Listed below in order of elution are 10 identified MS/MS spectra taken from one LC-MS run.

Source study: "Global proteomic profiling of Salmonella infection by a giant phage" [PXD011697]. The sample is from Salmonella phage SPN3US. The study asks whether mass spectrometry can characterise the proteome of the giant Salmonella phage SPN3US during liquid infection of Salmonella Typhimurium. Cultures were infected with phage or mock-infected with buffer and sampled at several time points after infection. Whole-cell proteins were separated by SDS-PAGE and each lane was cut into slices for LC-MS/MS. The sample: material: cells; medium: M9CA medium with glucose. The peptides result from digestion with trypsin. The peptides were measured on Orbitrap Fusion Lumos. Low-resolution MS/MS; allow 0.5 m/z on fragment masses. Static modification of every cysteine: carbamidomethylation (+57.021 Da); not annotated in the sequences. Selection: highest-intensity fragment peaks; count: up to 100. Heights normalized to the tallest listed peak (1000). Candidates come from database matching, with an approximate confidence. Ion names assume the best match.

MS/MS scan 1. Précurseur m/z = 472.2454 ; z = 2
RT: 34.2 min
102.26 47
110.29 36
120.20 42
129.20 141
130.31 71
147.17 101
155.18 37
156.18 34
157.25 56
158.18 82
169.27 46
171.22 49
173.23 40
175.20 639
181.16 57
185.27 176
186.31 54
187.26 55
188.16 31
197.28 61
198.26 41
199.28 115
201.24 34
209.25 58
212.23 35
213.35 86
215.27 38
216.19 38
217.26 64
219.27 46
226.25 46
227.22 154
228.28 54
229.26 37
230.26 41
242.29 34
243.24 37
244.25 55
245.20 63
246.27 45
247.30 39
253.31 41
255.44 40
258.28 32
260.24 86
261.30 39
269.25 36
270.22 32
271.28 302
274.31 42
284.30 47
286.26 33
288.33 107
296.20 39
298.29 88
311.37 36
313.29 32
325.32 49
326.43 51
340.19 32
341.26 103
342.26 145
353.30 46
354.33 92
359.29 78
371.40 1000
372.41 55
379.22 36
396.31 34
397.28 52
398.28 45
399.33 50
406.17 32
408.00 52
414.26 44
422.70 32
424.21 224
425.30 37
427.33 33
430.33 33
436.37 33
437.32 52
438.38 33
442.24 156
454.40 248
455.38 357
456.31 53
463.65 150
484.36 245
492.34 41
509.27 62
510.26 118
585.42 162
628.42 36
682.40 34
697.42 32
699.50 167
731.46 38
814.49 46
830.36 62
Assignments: y1+ = 175.20 | y2+ = 274.31 | y3+ = 371.40 | y4+ = 484.36 | y5+ = 585.42 | y6+ = 699.50 | y7+ = 814.49 | b2+ = 245.20 | b3+ = 359.29 | y1-NH3+ = 158.18 | y3-H2O+ = 353.30 | y3-NH3+ = 354.33 | b2-H2O+ = 227.22 | b3-NH3+ = 342.26 | b4-H2O+ = 442.24 | b3-H2O+ or y6-H2O++ = 341.26 | precursor-H2O++ = 463.65 | y3+ 13C = 372.41
Interpretation: EDNTLPVR (0.99)
Mass error: -0.9 ppm

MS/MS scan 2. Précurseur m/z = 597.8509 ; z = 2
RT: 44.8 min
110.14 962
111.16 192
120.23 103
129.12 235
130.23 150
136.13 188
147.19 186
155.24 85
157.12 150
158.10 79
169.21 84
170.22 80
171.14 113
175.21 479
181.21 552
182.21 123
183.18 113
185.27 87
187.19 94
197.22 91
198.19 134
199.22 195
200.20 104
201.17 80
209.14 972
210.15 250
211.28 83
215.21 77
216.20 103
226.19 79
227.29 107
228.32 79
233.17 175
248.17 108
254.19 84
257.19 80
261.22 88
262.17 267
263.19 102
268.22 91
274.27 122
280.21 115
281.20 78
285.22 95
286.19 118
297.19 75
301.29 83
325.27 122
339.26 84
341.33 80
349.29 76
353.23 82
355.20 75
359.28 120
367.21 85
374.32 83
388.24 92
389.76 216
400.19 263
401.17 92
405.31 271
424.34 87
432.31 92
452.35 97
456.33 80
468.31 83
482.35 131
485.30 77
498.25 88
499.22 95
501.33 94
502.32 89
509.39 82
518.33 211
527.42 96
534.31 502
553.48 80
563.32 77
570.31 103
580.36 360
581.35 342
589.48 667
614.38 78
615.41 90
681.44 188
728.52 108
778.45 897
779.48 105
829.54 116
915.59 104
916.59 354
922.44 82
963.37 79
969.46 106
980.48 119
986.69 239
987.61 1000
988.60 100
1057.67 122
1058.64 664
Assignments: y1+ = 175.21 | y2+ = 274.27 | y5+ = 501.33 | y6+ = 614.38 | y9+ = 915.59 | y10+ = 986.69 | y11+ = 1057.67 | b2+ = 209.14 | b3+ = 280.21 | b4+ = 367.21 | b5+ = 468.31 | y1-H2O+ = 157.12 | y2-NH3+ = 257.19 | b3-H2O+ = 262.17 | b4-H2O+ = 349.29 | b6-H2O+ = 563.32 | a2+ = 181.21 | a4+ = 339.26 | a6+ = 553.48
Interpretation: HAASTLLVAGVR (0.99)
Mass error: -0.7 ppm

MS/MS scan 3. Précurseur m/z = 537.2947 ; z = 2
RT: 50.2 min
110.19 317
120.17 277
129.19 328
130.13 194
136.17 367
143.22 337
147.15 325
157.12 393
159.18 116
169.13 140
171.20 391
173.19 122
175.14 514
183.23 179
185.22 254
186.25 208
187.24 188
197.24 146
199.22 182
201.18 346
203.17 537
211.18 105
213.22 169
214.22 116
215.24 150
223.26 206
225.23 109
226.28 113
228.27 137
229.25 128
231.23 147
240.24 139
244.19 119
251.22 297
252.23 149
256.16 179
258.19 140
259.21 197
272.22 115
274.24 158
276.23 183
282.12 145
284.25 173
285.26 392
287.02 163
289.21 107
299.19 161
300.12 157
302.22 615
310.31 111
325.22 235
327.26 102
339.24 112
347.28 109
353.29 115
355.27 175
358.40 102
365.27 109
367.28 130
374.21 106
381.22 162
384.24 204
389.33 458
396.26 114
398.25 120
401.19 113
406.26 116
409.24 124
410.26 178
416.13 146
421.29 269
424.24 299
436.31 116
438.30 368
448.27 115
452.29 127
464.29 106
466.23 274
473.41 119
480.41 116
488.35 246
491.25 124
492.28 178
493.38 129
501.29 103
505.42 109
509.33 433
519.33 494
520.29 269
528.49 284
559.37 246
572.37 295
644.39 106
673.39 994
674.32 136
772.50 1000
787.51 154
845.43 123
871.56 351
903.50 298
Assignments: y1+ = 147.15 | y2+ = 276.23 | y3+ = 389.33 | y4+ = 488.35 | y5+ = 559.37 | y6+ = 673.39 | y7+ = 772.50 | y8+ = 871.56 | b2+ = 203.17 | b3+ = 302.22 | b4+ = 401.19 | y1-H2O+ = 129.19 | y2-H2O+ = 258.19 | y2-NH3+ = 259.21 | b3-H2O+ = 284.25 | a2+ = 175.14 | a3+ = 274.24 | precursor-H2O++ = 528.49 | y6+ 13C = 674.32
Interpretation: SDVVNAVLEK (0.99)
Mass error: -1.5 ppm

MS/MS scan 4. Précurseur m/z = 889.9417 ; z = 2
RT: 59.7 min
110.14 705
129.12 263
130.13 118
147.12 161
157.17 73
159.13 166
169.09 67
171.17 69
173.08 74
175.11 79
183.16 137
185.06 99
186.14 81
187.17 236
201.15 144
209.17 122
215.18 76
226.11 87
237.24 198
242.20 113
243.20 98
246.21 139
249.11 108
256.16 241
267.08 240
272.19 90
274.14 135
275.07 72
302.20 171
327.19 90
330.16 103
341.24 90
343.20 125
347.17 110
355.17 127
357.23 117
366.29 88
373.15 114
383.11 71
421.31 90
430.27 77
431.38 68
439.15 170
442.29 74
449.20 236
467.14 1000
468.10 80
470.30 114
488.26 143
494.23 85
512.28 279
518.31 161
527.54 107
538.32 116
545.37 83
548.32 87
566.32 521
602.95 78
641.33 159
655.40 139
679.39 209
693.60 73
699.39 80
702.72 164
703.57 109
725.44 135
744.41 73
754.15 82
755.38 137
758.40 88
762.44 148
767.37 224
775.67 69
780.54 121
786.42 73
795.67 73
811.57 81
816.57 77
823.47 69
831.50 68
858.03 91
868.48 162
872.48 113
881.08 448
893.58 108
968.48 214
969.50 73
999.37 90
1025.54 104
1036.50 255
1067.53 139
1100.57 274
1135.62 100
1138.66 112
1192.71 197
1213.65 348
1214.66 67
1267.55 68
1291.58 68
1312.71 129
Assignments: y1+ = 147.12 | y2+ = 246.21 | y4+ = 512.28 | y5+ = 641.33 | y6+ = 755.38 | y7+ = 868.48 | y8+ = 999.37 | y9+ = 1100.57 | y10+ = 1213.65 | y11+ = 1312.71 | y12++ = 725.44 | b2+ = 201.15 | b3+ = 330.16 | b4+ = 467.14 | b5+ = 566.32 | b6+ = 679.39 | b7+ = 780.54 | b10+ = 1138.66 | b11+ = 1267.55 | y1-H2O+ = 129.12 | y3-H2O+ = 357.23 | y14-H2O++ = 816.57 | b2-H2O+ = 183.16 | b4-H2O+ = 449.20 | b5-H2O+ = 548.32 | b7-H2O+ = 762.44 | a2+ = 173.08 | a3+ = 302.20 | a4+ = 439.15 | a5+ = 538.32 | precursor-H2O++ = 881.08 | Imm-H = 110.14 | b4+ 13C = 468.10 | y10+ 13C = 1214.66
Interpretation: (+42.01)-SAEHVLTMLNEHEVK (0.99)
Mass error: +1.1 ppm

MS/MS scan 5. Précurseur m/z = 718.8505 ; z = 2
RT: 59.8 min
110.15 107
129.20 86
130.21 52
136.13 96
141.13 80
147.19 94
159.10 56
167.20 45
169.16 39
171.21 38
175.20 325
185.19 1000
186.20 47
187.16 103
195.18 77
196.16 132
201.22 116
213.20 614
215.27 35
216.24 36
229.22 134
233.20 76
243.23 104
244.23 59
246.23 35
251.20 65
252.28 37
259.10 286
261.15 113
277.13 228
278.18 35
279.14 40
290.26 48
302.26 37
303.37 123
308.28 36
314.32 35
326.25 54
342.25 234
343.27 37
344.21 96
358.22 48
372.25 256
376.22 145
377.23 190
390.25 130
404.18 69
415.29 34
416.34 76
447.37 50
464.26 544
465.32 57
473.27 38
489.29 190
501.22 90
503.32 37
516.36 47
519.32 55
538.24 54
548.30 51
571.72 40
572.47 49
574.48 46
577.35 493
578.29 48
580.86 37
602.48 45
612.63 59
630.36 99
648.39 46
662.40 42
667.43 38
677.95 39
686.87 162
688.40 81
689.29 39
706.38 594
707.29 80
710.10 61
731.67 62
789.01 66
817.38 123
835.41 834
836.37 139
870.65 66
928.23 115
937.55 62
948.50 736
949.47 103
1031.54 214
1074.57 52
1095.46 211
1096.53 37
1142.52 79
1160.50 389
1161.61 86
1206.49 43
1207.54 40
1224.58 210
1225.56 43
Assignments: y1+ = 175.20 | y2+ = 290.26 | y3+ = 377.23 | y4+ = 464.26 | y5+ = 577.35 | y6+ = 706.38 | y7+ = 835.41 | y8+ = 948.50 | y9+ = 1095.46 | y9++ = 548.30 | y10+ = 1224.58 | y11++ = 662.40 | b2+ = 213.20 | b3+ = 342.25 | b4+ = 489.29 | b5+ = 602.48 | y6-H2O+ = 688.40 | y7-H2O+ = 817.38 | y10-H2O+ = 1206.49 | b2-H2O+ = 195.18 | b2-NH3+ = 196.16 | a2+ = 185.19 | a3+ = 314.32 | y4+ 13C = 465.32 | y5+ 13C = 578.29 | y6+ 13C = 707.29 | y7+ 13C = 836.37 | y8+ 13C = 949.47 | y9+ 13C = 1096.53 | y10+ 13C = 1225.56
Interpretation: IVEM(+15.99)LEELSSDR (0.99)
Mass error: -0.0 ppm

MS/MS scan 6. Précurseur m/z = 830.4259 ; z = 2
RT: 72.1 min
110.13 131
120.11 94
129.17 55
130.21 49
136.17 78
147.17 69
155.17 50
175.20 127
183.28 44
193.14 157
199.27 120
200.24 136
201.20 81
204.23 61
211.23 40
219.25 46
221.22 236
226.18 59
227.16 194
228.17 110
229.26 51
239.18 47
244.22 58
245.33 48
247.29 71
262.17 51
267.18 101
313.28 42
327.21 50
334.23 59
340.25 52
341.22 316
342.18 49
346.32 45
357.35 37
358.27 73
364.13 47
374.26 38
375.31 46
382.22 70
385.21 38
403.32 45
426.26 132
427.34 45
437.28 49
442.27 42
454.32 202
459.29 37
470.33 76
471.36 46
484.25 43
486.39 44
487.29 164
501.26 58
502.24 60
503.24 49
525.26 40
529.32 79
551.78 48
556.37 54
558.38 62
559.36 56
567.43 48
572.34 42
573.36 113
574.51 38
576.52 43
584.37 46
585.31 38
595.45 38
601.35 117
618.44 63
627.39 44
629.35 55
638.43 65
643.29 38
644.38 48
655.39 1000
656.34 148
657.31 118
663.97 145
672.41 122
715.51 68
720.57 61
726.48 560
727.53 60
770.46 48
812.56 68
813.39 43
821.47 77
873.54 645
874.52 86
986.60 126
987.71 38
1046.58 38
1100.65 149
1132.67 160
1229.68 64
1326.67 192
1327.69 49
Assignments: y1+ = 175.20 | y2+ = 262.17 | y4+ = 487.29 | y5+ = 558.38 | y6+ = 655.39 | y7+ = 726.48 | y8+ = 873.54 | y8++ = 437.28 | y9+ = 986.60 | y10+ = 1100.65 | y11+ = 1229.68 | y12+ = 1326.67 | y12++ = 663.97 | b2+ = 221.22 | b3+ = 334.23 | y2-H2O+ = 244.22 | y4-NH3+ = 470.33 | y6-NH3+ = 638.43 | b7-NH3+ = 770.46 | a2+ = 193.14 | a4+ = 403.32 | Imm-F = 120.11 | Imm-Y = 136.17 | y7+ 13C = 727.53 | y8+ 13C = 874.52 | y9+ 13C = 987.71 | y12+ 13C = 1327.69
Interpretation: GYLPENLFAPAPQSR (0.99)
Mass error: -2.7 ppm

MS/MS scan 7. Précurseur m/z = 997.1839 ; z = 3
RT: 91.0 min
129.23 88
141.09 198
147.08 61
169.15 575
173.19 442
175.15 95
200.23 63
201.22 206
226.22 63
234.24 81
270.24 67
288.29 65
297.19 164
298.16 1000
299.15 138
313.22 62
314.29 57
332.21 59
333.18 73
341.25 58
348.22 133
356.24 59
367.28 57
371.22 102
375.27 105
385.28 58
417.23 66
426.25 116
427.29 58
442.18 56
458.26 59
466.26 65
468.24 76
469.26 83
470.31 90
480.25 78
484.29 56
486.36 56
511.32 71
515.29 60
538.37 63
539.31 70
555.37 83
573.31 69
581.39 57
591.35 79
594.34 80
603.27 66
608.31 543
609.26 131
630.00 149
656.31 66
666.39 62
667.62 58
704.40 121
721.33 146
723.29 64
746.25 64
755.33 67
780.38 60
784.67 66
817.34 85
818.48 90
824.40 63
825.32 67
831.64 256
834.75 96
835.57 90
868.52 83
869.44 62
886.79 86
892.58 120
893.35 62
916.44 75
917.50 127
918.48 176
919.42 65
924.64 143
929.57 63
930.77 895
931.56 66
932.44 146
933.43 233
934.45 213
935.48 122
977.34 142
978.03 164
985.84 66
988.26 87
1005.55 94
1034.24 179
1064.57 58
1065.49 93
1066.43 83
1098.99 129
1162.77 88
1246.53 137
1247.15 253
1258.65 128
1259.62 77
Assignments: y1+ = 147.08 | y2+ = 234.24 | y3+ = 348.22 | y4+ = 511.32 | y5+ = 608.31 | y6+ = 721.33 | y13++ = 784.67 | y15++ = 892.58 | y18++ = 1034.24 | y19++ = 1098.99 | y20++ = 1162.77 | y22++ = 1246.53 | y22+++ = 831.64 | y25+++ = 930.77 | b2+ = 201.22 | b3+ = 298.16 | b7+ = 666.39 | y6-NH3+ = 704.40 | b5-H2O+ = 480.25 | a2+ = 173.19 | a3+ = 270.24 | a4+ = 341.25 | a5+ = 470.31 | y5+ 13C = 609.26
Interpretation: SIPAEPAQELGLDTSRPIMYVLPYNSK (0.99)
Mass error: +1.1 ppm

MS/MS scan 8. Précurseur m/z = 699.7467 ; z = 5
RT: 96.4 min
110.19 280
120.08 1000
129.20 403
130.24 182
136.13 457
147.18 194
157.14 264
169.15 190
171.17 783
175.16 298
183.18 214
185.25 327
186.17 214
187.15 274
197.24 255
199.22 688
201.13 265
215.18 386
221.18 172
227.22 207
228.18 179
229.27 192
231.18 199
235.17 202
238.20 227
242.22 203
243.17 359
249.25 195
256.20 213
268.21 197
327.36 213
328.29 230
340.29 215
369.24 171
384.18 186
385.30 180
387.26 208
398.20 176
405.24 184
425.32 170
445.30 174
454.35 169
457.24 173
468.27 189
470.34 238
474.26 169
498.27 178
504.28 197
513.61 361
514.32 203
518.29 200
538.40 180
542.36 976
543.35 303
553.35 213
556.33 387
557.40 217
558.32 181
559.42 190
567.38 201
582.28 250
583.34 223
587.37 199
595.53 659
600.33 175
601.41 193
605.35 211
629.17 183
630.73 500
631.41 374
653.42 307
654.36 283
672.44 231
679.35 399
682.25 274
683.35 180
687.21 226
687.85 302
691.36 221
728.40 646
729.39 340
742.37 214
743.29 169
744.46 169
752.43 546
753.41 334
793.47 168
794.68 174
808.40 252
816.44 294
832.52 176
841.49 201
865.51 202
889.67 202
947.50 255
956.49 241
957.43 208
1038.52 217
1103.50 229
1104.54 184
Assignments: y1+ = 175.16 | y5+ = 445.30 | y6+ = 542.36 | y7+ = 679.35 | y8+ = 808.40 | y11++ = 595.53 | b2+ = 199.22 | b3+ = 328.29 | y1-H2O+ = 157.14 | b5-H2O+ = 468.27 | a2+ = 171.17 | Imm-H = 110.19 | Imm-F = 120.08 | Imm-Y = 136.13 | y6+ 13C = 543.35
Interpretation: VVEGTQFECLKDTFVGPTLIAYSMEHPGAAAR (0.90)
Mass error: -1.1 ppm

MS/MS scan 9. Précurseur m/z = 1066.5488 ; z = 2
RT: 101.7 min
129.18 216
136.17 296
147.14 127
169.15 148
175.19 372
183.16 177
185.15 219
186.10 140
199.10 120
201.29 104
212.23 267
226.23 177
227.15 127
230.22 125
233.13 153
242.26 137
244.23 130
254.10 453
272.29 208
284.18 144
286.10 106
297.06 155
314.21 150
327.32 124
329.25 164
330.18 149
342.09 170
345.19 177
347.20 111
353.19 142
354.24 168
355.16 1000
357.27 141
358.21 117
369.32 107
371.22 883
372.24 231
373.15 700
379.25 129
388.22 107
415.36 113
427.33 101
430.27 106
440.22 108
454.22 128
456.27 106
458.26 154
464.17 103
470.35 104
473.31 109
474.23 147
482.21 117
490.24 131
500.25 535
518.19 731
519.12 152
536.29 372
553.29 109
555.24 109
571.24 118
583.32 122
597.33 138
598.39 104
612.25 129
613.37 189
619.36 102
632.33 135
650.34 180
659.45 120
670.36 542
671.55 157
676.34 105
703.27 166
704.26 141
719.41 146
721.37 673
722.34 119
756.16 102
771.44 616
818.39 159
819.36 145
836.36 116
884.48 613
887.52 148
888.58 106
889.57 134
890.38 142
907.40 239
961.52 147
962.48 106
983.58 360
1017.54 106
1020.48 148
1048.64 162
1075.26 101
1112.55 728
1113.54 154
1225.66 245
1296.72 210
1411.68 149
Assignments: y1+ = 175.19 | y3+ = 371.22 | y4+ = 500.25 | y5+ = 613.37 | y6+ = 670.36 | y7+ = 771.44 | y8+ = 884.48 | y9+ = 983.58 | y10+ = 1112.55 | y11+ = 1225.66 | y12+ = 1296.72 | y13+ = 1411.68 | b3+ = 373.15 | b4+ = 536.29 | b5+ = 650.34 | b6+ = 721.37 | b7+ = 836.36 | b8+ = 907.40 | b9+ = 1020.48 | y3-H2O+ = 353.19 | y3-NH3+ = 354.24 | y4-H2O+ = 482.21 | b2-H2O+ = 254.10 | b3-H2O+ = 355.16 | b4-H2O+ = 518.19 | b5-H2O+ = 632.33 | b6-H2O+ = 703.27 | b7-H2O+ = 818.39 | b8-NH3+ = 890.38 | a3+ = 345.19 | Imm-Y = 136.17 | y3+ 13C = 372.24 | y6+ 13C = 671.55 | b6+ 13C = 722.34 | y10+ 13C = 1113.54
Interpretation: (+42.01)-TQTYNADAIEVLTGLEPVR (0.99)
Mass error: +1.6 ppm

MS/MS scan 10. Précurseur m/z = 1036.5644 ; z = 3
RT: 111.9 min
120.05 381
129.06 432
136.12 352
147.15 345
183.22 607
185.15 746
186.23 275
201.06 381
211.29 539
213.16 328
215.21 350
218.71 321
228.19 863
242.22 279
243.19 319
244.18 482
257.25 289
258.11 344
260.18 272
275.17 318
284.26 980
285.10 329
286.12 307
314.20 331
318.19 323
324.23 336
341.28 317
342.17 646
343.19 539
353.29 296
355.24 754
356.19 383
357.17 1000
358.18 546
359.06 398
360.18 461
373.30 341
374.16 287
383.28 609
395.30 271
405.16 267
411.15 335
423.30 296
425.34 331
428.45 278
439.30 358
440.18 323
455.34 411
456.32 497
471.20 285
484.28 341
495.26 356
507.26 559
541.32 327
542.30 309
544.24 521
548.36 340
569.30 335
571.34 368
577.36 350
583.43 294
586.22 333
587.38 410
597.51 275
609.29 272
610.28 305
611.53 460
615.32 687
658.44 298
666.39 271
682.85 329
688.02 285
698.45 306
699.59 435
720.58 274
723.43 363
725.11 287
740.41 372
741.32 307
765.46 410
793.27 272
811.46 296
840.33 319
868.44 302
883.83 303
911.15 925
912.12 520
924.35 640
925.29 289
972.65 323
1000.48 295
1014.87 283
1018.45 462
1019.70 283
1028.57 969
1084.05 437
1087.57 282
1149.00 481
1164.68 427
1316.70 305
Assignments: y1+ = 147.15 | y2+ = 275.17 | y11+ = 1316.70 | y17++ = 1028.57 | y19++ = 1149.00 | b2+ = 228.19 | b3+ = 357.17 | b4+ = 456.32 | b5+ = 569.30 | b6+ = 698.45 | b7+ = 811.46 | y2-H2O+ = 257.25 | y9-NH3+ = 1087.57 | y17-H2O++ = 1019.70 | Imm-F = 120.05
Interpretation: LNEVIELLQPAWQKEPDLNLTQFLQK (0.99)
Mass error: +0.3 ppm